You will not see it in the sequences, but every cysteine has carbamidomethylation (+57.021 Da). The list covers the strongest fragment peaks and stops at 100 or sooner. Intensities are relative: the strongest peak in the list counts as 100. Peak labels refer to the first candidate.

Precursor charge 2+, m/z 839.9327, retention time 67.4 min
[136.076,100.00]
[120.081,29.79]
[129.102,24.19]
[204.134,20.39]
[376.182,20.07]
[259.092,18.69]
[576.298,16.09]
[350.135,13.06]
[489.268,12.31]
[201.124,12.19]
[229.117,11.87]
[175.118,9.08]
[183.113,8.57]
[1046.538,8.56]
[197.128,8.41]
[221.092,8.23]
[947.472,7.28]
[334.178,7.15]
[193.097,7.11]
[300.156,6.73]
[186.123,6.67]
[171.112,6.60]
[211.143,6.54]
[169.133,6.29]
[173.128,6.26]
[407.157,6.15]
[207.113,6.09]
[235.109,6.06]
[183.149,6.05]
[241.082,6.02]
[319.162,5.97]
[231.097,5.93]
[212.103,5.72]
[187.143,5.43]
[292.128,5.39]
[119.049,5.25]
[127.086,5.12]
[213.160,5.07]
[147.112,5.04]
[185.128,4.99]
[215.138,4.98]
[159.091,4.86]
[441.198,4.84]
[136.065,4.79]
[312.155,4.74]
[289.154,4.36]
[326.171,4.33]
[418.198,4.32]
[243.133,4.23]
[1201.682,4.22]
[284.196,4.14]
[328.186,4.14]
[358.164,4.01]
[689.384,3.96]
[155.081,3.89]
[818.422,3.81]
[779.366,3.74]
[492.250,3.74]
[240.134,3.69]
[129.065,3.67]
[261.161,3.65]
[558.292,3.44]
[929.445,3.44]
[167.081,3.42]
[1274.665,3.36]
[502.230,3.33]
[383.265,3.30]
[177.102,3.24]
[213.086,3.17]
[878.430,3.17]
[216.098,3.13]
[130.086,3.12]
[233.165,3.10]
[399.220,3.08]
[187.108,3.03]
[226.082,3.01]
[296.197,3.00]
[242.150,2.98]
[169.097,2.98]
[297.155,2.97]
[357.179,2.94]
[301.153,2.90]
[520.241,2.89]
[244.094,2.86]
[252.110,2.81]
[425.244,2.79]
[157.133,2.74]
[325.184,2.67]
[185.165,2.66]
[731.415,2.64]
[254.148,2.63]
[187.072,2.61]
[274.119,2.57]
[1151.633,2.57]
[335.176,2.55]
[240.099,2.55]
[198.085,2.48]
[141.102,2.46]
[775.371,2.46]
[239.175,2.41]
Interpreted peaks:
m/z 147.112: y(1)
m/z 204.134: y(2)
m/z 319.162: y(3)
m/z 376.182: y(4)
m/z 489.268: y(5)
m/z 576.298: y(6)
m/z 689.384: y(7)
m/z 818.422: y(8)
m/z 947.472: y(9)
m/z 1046.538: y(10)
m/z 1274.665: y(12)
m/z 171.112: b(2)
m/z 334.178: b(3)
m/z 520.241: b(5)
m/z 129.102: y(1)-H2O
m/z 130.086: y(1)-NH3
m/z 186.123: y(2)-H2O
m/z 187.108: y(2)-NH3
m/z 301.153: y(3)-H2O
m/z 558.292: y(6)-H2O
m/z 929.445: y(9)-H2O
m/z 502.230: b(5)-H2O
m/z 492.250: a(5)
m/z 292.128: int(GYA)
m/z 300.156: int(ADL)
m/z 328.186: int(DLV)
m/z 350.135: int(YAD)
m/z 358.164: int(VEE)
m/z 407.157: int(GYAD)
m/z 136.076: imm(Y)
Ranking:
1. LGYADLVEELSLGDGK, probability 99%
Mods: none
Intensity explained: 47%
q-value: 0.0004
Residues the ladder does not order: L1-G2

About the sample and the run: For digestion, trypsin was used. Precursors were fragmented using HCD.